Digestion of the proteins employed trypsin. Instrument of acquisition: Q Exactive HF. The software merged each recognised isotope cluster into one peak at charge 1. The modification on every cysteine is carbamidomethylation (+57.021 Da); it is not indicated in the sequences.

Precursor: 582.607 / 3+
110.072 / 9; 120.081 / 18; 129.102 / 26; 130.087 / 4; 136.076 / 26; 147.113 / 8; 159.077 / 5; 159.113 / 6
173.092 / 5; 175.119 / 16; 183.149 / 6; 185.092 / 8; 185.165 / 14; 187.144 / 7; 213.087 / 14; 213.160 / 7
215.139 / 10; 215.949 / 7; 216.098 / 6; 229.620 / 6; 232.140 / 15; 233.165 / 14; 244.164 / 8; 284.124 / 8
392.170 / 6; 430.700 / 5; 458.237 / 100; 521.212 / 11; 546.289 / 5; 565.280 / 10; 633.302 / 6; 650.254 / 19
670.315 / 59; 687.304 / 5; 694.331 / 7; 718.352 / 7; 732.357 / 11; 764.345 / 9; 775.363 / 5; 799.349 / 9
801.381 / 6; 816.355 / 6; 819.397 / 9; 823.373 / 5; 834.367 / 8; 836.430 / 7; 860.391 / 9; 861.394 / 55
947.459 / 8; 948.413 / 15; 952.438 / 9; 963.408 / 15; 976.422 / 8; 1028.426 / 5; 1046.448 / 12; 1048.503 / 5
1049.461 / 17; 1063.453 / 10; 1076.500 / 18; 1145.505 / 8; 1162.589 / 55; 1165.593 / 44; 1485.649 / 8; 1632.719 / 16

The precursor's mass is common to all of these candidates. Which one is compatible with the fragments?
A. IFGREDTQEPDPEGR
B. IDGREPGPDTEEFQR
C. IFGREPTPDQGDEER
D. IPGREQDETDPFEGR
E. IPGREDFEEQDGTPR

Answer: A
b and y ions matched in the spectrum: 12 for A, 2 for B, 4 for C, 3 for D and 3 for E.

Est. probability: 99%
Fragment annotation:
* 175.119 = y1
* 232.140 = y2
* 458.237 = y4
* 229.620 = y4++
* 670.315 = y6
* 799.349 = y7
* 1485.649 = y13
* 1632.719 = y14
* 718.352 = b6
* 819.397 = b7
* 947.459 = b8
* 1076.500 = b9
* 801.381 = b7-H2O
* 233.165 = a2
* 1048.503 = a9
* 284.124 = int(PEG)
* 120.081 = imm. F